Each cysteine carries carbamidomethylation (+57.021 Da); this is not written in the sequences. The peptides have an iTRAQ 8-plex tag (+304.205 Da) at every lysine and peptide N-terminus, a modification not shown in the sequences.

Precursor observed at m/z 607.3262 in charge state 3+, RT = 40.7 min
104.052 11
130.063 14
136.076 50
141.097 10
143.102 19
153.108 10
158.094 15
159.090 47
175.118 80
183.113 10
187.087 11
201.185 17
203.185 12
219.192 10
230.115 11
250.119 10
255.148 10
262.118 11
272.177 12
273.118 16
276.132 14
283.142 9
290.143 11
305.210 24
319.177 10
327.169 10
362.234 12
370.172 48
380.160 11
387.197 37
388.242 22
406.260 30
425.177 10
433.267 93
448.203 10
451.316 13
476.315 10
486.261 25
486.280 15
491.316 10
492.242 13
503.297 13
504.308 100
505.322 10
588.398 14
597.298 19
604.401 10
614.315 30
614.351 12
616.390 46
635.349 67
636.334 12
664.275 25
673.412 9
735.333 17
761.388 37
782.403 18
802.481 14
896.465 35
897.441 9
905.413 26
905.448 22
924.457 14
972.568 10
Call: TPLWIGLASEEGSR
Match probability: 99%
PTMs: only the fixed ones
Chemical formula: C74[13C]7H130N21[15N]O25
Theoretical neutral mass: 1818.9783 Da
Error: -11.8 ppm
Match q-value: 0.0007
Organism: Felis catus
Annotated peaks: y1-NH3 (158.09) | immonium W (159.09) | y1 (175.12) | y3 (319.18) | b1 (406.26) | a3 (588.40) | b3 (616.39) | y7 (735.33) | b4 (802.48) | y9 (905.45) | b6 (972.57)

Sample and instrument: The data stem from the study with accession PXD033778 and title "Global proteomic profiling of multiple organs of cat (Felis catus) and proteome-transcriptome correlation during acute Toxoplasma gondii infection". The sample is from Felis catus. The sample: time: 7 days post-infection. Protease: trypsin. The spectra were recorded on TripleTOF 5600.